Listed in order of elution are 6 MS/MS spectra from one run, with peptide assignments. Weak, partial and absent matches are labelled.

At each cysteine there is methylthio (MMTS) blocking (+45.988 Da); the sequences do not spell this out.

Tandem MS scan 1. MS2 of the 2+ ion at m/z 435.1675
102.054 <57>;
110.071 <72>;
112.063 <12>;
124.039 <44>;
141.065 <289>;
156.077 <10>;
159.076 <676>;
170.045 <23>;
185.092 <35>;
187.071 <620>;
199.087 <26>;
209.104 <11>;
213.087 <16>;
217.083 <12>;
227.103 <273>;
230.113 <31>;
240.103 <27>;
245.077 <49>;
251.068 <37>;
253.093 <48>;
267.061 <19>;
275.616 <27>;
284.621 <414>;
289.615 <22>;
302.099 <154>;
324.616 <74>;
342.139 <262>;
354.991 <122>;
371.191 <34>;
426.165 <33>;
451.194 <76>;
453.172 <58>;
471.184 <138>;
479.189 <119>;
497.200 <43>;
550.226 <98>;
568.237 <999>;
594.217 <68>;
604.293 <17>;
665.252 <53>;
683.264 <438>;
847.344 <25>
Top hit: GEDPEDHA (0.98)
Calculated monoisotopic mass: 868.3199 Da
Annotation:
102.054 <57> imm E;
110.071 <72> imm H;
112.063 <12> ?;
124.039 <44> ?;
141.065 <289> ?;
156.077 <10> ?;
159.076 <676> a2+;
170.045 <23> ?;
185.092 <35> internal DP-CO;
187.071 <620> b2+;
199.087 <26> ?;
209.104 <11> y2-H2O+;
213.087 <16> internal DP;
217.083 <12> internal ED-CO;
227.103 <273> internal PE;
230.113 <31> ?;
240.103 <27> ?;
245.077 <49> internal ED;
251.068 <37> ?;
253.093 <48> internal DH;
267.061 <19> ?;
275.616 <27> y5-H2O++;
284.621 <414> y5++;
289.615 <22> ?;
302.099 <154> b3+;
324.616 <74> ?;
342.139 <262> y3+;
354.991 <122> ?;
371.191 <34> ?;
426.165 <33> precursor-H2O++;
451.194 <76> ?;
453.172 <58> y4-H2O+;
471.184 <138> y4+;
479.189 <119> internal PEDH;
497.200 <43> ?;
550.226 <98> y5-H2O+;
568.237 <999> y5+;
594.217 <68> ?;
604.293 <17> ?;
665.252 <53> y6-H2O+;
683.264 <438> y6+;
847.344 <25> ?

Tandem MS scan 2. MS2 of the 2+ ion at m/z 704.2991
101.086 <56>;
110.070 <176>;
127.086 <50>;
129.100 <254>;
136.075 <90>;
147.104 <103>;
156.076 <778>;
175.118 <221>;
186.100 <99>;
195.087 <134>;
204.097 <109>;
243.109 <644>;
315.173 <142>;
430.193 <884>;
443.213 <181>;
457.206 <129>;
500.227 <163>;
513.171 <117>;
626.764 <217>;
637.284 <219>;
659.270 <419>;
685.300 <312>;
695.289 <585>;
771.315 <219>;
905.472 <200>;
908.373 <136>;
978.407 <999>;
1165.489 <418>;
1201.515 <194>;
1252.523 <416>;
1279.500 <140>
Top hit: KGEDPEDHAWSH (0.99)
Calculated monoisotopic mass: 1406.5851 Da
Annotation:
101.086 <56> ?;
110.070 <176> imm H;
127.086 <50> ?;
129.100 <254> ?;
136.075 <90> ?;
147.104 <103> ?;
156.076 <778> y1+;
175.118 <221> ?;
186.100 <99> ?;
195.087 <134> ?;
204.097 <109> ?;
243.109 <644> y2+;
315.173 <142> ?;
430.193 <884> b4+;
443.213 <181> ?;
457.206 <129> ?;
500.227 <163> y4+;
513.171 <117> ?;
626.764 <217> b11++;
637.284 <219> y5+;
659.270 <419> ?;
685.300 <312> ?;
695.289 <585> precursor-H2O++;
771.315 <219> b7+;
905.472 <200> ?;
908.373 <136> b8+;
978.407 <999> y8+;
1165.489 <418> b10+;
1201.515 <194> ?;
1252.523 <416> b11+;
1279.500 <140> y11+

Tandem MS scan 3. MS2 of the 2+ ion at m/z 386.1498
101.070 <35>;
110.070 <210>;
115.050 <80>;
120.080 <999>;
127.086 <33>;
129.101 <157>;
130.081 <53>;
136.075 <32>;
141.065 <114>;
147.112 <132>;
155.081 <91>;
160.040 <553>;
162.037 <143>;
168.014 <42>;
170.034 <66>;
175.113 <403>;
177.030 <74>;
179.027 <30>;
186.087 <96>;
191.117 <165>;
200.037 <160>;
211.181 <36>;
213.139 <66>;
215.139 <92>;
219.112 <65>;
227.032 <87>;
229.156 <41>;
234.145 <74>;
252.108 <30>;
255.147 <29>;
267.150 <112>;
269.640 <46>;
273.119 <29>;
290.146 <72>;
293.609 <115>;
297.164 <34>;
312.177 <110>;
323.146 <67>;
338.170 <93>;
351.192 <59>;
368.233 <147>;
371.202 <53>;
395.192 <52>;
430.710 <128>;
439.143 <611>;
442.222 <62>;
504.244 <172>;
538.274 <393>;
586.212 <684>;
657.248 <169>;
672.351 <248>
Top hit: GGAFCDR (0.90)
Calculated monoisotopic mass: 770.2840 Da
Annotation:
101.070 <35> ?;
110.070 <210> ?;
115.050 <80> b2+;
120.080 <999> imm F;
127.086 <33> ?;
129.101 <157> ?;
130.081 <53> ?;
136.075 <32> ?;
141.065 <114> ?;
147.112 <132> ?;
155.081 <91> ?;
160.040 <553> ?;
162.037 <143> ?;
168.014 <42> ?;
170.034 <66> ?;
175.113 <403> ?;
177.030 <74> ?;
179.027 <30> ?;
186.087 <96> b3+;
191.117 <165> ?;
200.037 <160> ?;
211.181 <36> ?;
213.139 <66> ?;
215.139 <92> ?;
219.112 <65> ?;
227.032 <87> ?;
229.156 <41> ?;
234.145 <74> ?;
252.108 <30> ?;
255.147 <29> ?;
267.150 <112> ?;
269.640 <46> ?;
273.119 <29> y2-NH3+;
290.146 <72> y2+;
293.609 <115> y4++;
297.164 <34> ?;
312.177 <110> ?;
323.146 <67> ?;
338.170 <93> ?;
351.192 <59> ?;
368.233 <147> ?;
371.202 <53> ?;
395.192 <52> ?;
430.710 <128> ?;
439.143 <611> y3+;
442.222 <62> ?;
504.244 <172> ?;
538.274 <393> ?;
586.212 <684> y4+;
657.248 <169> y5+;
672.351 <248> ?

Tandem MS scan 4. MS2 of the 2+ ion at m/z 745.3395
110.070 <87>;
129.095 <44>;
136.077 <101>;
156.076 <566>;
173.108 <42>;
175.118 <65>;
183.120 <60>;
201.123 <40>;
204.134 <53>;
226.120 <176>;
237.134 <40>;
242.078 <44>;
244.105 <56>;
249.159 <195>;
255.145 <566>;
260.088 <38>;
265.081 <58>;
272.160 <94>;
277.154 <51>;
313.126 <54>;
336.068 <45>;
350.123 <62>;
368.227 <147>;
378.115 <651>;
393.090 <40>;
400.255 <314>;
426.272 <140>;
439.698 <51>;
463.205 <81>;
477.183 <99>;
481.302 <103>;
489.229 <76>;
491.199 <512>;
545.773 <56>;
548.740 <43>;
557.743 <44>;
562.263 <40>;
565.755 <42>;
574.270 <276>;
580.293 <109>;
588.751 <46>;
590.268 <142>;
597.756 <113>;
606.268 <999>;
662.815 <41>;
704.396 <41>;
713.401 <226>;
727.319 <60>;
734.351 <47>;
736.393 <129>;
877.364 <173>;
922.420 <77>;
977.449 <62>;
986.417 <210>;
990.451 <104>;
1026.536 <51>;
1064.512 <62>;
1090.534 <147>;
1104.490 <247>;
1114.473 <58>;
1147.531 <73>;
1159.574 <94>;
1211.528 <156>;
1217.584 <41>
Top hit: YLPQGSNM[Oxidation]QFMR selected as M+2 (0.25); alternatively YLPQGSNMQFM[Oxidation]R selected as M+2 (0.15)
The doubt is over which residue is modified.
Annotation, assuming the first:
110.070 <87> ?;
129.095 <44> ?;
136.077 <101> imm Y;
156.076 <566> ?;
173.108 <42> ?;
175.118 <65> y1+;
183.120 <60> ?;
201.123 <40> ?;
204.134 <53> ?;
226.120 <176> ?;
237.134 <40> ?;
242.078 <44> ?;
244.105 <56> ?;
249.159 <195> a2+;
255.145 <566> ?;
260.088 <38> ?;
265.081 <58> ?;
272.160 <94> ?;
277.154 <51> b2+;
313.126 <54> ?;
336.068 <45> ?;
350.123 <62> ?;
368.227 <147> ?;
378.115 <651> ?;
393.090 <40> ?;
400.255 <314> ?;
426.272 <140> ?;
439.698 <51> ?;
463.205 <81> ?;
477.183 <99> ?;
481.302 <103> ?;
489.229 <76> ?;
491.199 <512> ?;
545.773 <56> ?;
548.740 <43> y9-H2O++;
557.743 <44> y9++;
562.263 <40> ?;
565.755 <42> ?;
574.270 <276> y10-CH4SO++;
580.293 <109> ?;
588.751 <46> ?;
590.268 <142> ?;
597.756 <113> y10-NH3++;
606.268 <999> y10++;
662.815 <41> y11++;
704.396 <41> ?;
713.401 <226> ?;
727.319 <60> ?;
734.351 <47> ?;
736.393 <129> ?;
877.364 <173> ?;
922.420 <77> y8-CH4SO+;
977.449 <62> ?;
986.417 <210> y8+;
990.451 <104> ?;
1026.536 <51> ?;
1064.512 <62> ?;
1090.534 <147> ?;
1104.490 <247> ?;
1114.473 <58> y9+;
1147.531 <73> y10-CH4SO+;
1159.574 <94> ?;
1211.528 <156> y10+;
1217.584 <41> ?

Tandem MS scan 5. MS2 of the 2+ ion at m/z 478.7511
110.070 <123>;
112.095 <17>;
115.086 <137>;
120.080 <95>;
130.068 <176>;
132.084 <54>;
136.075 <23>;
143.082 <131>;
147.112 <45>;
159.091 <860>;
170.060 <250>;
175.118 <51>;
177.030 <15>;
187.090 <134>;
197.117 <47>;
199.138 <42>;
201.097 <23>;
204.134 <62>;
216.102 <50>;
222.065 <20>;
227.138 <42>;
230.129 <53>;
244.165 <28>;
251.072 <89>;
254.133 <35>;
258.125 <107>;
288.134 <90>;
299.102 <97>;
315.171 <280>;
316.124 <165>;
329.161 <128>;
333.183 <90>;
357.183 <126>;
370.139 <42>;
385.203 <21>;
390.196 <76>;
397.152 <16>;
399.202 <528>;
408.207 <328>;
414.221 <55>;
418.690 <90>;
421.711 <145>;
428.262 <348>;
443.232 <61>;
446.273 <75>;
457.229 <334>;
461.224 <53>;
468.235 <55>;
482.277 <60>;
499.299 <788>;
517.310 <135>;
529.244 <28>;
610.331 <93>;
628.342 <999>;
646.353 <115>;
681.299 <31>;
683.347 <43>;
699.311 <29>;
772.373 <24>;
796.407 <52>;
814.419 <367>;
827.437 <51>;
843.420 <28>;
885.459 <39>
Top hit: AAWEALGT[Dehydrated]R (0.90)
Calculated monoisotopic mass: 955.4876 Da
Annotation:
110.070 <123> ?;
112.095 <17> ?;
115.086 <137> a2+;
120.080 <95> ?;
130.068 <176> ?;
132.084 <54> ?;
136.075 <23> ?;
143.082 <131> b2+;
147.112 <45> ?;
159.091 <860> imm W;
170.060 <250> ?;
175.118 <51> y1+;
177.030 <15> ?;
187.090 <134> ?;
197.117 <47> ?;
199.138 <42> ?;
201.097 <23> ?;
204.134 <62> ?;
216.102 <50> ?;
222.065 <20> ?;
227.138 <42> ?;
230.129 <53> internal AW-CO;
244.165 <28> ?;
251.072 <89> ?;
254.133 <35> ?;
258.125 <107> internal AW;
288.134 <90> ?;
299.102 <97> ?;
315.171 <280> ?;
316.124 <165> ?;
329.161 <128> b3+;
333.183 <90> ?;
357.183 <126> ?;
370.139 <42> ?;
385.203 <21> ?;
390.196 <76> ?;
397.152 <16> ?;
399.202 <528> y7-NH3++;
408.207 <328> ?;
414.221 <55> ?;
418.690 <90> ?;
421.711 <145> ?;
428.262 <348> y4+;
443.232 <61> y8++;
446.273 <75> ?;
457.229 <334> ?;
461.224 <53> ?;
468.235 <55> ?;
482.277 <60> y5-NH3+;
499.299 <788> y5+;
517.310 <135> ?;
529.244 <28> b5+;
610.331 <93> y6-H2O+;
628.342 <999> y6+;
646.353 <115> ?;
681.299 <31> ?;
683.347 <43> ?;
699.311 <29> ?;
772.373 <24> ?;
796.407 <52> y7-H2O+;
814.419 <367> y7+;
827.437 <51> ?;
843.420 <28> ?;
885.459 <39> y8+

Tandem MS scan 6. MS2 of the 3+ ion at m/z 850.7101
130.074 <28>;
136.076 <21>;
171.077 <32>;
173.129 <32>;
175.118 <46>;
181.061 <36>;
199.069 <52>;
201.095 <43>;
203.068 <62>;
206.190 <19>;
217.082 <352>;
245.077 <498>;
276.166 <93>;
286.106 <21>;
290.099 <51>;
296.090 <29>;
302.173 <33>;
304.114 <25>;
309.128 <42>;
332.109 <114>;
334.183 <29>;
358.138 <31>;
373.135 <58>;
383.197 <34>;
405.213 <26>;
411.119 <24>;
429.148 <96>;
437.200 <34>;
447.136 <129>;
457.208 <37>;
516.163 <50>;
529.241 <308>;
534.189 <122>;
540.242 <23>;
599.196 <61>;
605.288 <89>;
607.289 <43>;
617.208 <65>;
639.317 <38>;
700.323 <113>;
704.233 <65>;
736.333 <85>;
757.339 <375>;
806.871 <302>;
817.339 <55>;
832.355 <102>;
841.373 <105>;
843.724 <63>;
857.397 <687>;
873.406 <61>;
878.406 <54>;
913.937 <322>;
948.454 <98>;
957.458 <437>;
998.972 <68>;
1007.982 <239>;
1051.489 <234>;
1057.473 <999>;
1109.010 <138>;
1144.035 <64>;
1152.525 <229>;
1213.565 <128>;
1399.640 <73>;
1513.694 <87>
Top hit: DESDSTSLTVNGEGVPSHMAEETR selected as M+2 (0.99)
Calculated monoisotopic mass: 2547.1031 Da
Annotation:
130.074 <28> y2-NH3++;
136.076 <21> ?;
171.077 <32> ?;
173.129 <32> ?;
175.118 <46> y1+;
181.061 <36> ?;
199.069 <52> ?;
201.095 <43> ?;
203.068 <62> internal SD;
206.190 <19> ?;
217.082 <352> a2+;
245.077 <498> b2+;
276.166 <93> y2+;
286.106 <21> ?;
290.099 <51> internal SDS;
296.090 <29> ?;
302.173 <33> internal TSL;
304.114 <25> a3+;
309.128 <42> ?;
332.109 <114> b3+;
334.183 <29> ?;
358.138 <31> internal NGEG;
373.135 <58> ?;
383.197 <34> ?;
405.213 <26> y3+;
411.119 <24> ?;
429.148 <96> ?;
437.200 <34> y7++;
447.136 <129> b4+;
457.208 <37> ?;
516.163 <50> b5-H2O+;
529.241 <308> y9++;
534.189 <122> ?;
540.242 <23> ?;
599.196 <61> ?;
605.288 <89> y5+;
607.289 <43> y11++;
617.208 <65> b6-H2O+;
639.317 <38> ?;
700.323 <113> y13++;
704.233 <65> b7-H2O+;
736.333 <85> y6+;
757.339 <375> y14++;
806.871 <302> y15++;
817.339 <55> ?;
832.355 <102> ?;
841.373 <105> ?;
843.724 <63> ?;
857.397 <687> y16++;
873.406 <61> ?;
878.406 <54> ?;
913.937 <322> y17++;
948.454 <98> y18-H2O++;
957.458 <437> y18++;
998.972 <68> y19-H2O++;
1007.982 <239> y19++;
1051.489 <234> y20++;
1057.473 <999> y9+;
1109.010 <138> y21++;
1144.035 <64> ?;
1152.525 <229> y22++;
1213.565 <128> y11+;
1399.640 <73> y13+;
1513.694 <87> ?

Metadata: The sample is from Heligmosomoides polygyrus bakeri. Digest: trypsin. Instrument = LTQ Orbitrap Elite.